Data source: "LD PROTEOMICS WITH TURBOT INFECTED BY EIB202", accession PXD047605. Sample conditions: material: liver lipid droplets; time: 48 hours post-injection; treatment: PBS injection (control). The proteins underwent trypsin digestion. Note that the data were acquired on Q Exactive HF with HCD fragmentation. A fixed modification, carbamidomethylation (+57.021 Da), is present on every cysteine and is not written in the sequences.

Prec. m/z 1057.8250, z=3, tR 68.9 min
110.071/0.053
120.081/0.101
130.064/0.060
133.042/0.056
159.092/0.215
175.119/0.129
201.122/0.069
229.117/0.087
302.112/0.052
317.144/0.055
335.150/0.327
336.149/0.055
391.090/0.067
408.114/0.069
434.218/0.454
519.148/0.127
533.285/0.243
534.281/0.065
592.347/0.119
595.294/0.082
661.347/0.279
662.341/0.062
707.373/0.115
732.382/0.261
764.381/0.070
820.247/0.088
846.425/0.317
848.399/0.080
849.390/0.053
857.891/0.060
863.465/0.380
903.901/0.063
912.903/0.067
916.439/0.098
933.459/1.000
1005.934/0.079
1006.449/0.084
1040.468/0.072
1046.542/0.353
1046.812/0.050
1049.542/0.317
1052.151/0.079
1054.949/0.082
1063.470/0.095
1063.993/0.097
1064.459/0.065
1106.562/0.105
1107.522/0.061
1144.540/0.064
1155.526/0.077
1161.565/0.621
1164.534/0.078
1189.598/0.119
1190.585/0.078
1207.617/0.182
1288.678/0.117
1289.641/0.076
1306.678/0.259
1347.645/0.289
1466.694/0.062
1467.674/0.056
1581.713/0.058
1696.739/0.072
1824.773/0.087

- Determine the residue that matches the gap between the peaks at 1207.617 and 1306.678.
  Between the peaks lies a gap of 99.061, matching valine (V), for which the residue mass is 99.068.

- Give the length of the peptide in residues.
  27 amino acid residues.

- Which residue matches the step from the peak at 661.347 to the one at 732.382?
  Measured gap 71.035 versus residue mass 71.037: a match to alanine (A).

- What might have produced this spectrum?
  1) VELLHN(+0.98)GVWGTVCDDQWDISNAQVVCR - 0.98

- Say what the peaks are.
  110.071: immonium H, 133.042: immonium C(cam), 159.092: immonium W, 175.119: y1, 201.122: a2, 229.117: b2, 302.112: WD internal, 335.150: y2, 391.090: CDD internal, 434.218: y3, 519.148: CDDQ internal, 533.285: y4, 592.347: b5, 661.347: y5, 707.373: b6, 732.382: y6, 846.425: y7, 863.465: b8, 903.901: b16-H2O++, 912.903: b16++, 916.439: y8-NH3, 933.459: y8, 1046.542: y9, 1049.542: b9, 1052.151: prec-NH3+++, 1054.949: b18-NH3++, 1063.470: b18++, 1106.562: b10, 1144.540: y10-NH3, 1161.565: y10, 1189.598: b11-H2O, 1190.585: b11-NH3, 1207.617: b11, 1288.678: b12-H2O, 1289.641: b12-NH3, 1306.678: b12, 1347.645: y11, 1466.694: b13

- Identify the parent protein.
  Soluble scavenger receptor cysteine-rich domain-containing protein SSC5D (SMAX5B_008157, A0A2U9CTD0), residues 674 to 700; number of other genes with the same peptide: 2.

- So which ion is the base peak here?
  At m/z 933.459 the ion is y8, which denotes the last 8 residues (SNAQVVCR), charge 1+.

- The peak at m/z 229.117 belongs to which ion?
  Peak m/z 229.117 -> b2: the first 2 residues (VE), charge 1+.